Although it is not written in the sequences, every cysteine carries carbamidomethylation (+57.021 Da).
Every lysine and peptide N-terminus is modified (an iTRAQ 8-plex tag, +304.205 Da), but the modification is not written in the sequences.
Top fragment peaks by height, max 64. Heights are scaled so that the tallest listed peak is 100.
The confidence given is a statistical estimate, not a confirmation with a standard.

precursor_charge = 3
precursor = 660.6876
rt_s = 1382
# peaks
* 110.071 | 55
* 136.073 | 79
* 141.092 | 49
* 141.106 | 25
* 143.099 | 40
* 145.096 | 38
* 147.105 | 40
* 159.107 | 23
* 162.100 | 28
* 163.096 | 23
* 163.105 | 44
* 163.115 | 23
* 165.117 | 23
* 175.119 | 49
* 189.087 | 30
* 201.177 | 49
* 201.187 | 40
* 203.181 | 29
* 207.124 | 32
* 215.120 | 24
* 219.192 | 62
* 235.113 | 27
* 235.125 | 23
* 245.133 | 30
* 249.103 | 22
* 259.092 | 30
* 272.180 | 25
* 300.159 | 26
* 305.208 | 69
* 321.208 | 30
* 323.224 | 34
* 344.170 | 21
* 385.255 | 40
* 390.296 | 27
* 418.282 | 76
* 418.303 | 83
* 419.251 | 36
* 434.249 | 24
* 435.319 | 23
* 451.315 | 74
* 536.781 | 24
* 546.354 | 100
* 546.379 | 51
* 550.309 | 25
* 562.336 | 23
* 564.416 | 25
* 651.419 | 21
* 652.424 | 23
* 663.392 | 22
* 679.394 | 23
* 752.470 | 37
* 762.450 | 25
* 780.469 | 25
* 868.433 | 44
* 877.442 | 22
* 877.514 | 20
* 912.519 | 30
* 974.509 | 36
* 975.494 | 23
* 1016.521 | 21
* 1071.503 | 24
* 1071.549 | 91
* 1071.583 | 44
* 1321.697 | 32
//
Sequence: IQPHEPPFTEDLPR
Conf.: confident, 99%
Alternative assignments: none in contention
Modified residues: only the fixed ones
Chemical formula: C83[13C]7H138N23[15N]O26
Calculated mass: 1979.0419 Da
Bonds covered: 8 of 13
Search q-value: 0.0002
From protein: PRISE-like Rossmann-fold domain-containing protein (Ahy_B05g075966, A0A444Z2C3)
Stretches of unproven order: P3-H4, F8-D11, L12-P13
Explained peaks:
546.354,b2
1071.549,y9
418.303,b1
110.071,H immonium
175.119,y1
385.255,y3
752.470,a4
974.509,y8
390.296,a1
762.450,b4-H2O
780.469,b4
877.442,y7

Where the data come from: The origin of the sample is Arachis hypogaea. Sample conditions: run type: fraction series; material: shell; extract: high-pH reversed-phase peptide fraction; itraq channels: mixed treatment conditions. Protease for the digest: trypsin. Instrument for these spectra: TripleTOF 5600.